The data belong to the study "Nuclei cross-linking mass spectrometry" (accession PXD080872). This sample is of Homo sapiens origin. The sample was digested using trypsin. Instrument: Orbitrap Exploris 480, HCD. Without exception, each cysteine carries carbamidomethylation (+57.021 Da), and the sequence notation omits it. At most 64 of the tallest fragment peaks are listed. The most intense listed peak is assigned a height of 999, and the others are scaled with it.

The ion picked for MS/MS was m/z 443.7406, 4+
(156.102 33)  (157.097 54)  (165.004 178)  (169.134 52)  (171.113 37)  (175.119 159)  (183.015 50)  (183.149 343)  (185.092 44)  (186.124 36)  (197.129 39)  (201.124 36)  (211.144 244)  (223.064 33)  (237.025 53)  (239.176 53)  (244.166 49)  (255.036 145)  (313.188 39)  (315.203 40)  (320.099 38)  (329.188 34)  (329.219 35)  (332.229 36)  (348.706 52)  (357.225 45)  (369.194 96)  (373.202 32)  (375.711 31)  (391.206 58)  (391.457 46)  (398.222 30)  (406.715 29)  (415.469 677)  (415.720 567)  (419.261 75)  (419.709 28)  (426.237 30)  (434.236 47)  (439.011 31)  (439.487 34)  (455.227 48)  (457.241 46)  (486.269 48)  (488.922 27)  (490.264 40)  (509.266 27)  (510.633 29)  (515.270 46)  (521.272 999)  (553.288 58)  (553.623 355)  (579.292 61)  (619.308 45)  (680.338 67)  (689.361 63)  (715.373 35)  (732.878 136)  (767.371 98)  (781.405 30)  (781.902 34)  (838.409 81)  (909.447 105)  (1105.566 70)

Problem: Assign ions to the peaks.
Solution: internal PS-CO 157.10; internal PV-CO 169.13; internal VA 171.11; a2 183.15; internal PS 185.09; internal GK 186.12; internal PV 197.13; b2 211.14; internal SKP 313.19; y3-NH3 315.20; y3 332.23; y11+++ 369.19; y16++++ 391.21; y16++++ M+1 391.46; y17++++ 415.47; y17++++ M+1 415.72; y4 419.26; y8++ 419.71; internal PVAAS 426.24; b5-H2O 434.24; p-NH3++++ 439.49; y9++ 455.23; internal PSGSK 457.24; y15+++ 488.92; y16+++ 521.27; y11++ 553.29; y17+++ 553.62; y5 579.29; y6 680.34; y14++ 689.36; y15++ 732.88; y7 767.37; y16++ 781.41; y16++ M+1 781.90; y8 838.41; y9 909.45; y11 1105.57

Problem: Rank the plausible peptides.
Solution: LPPSGSKPVAASTCSGKK
Estimated confidence: almost certain
Other contenders: n/a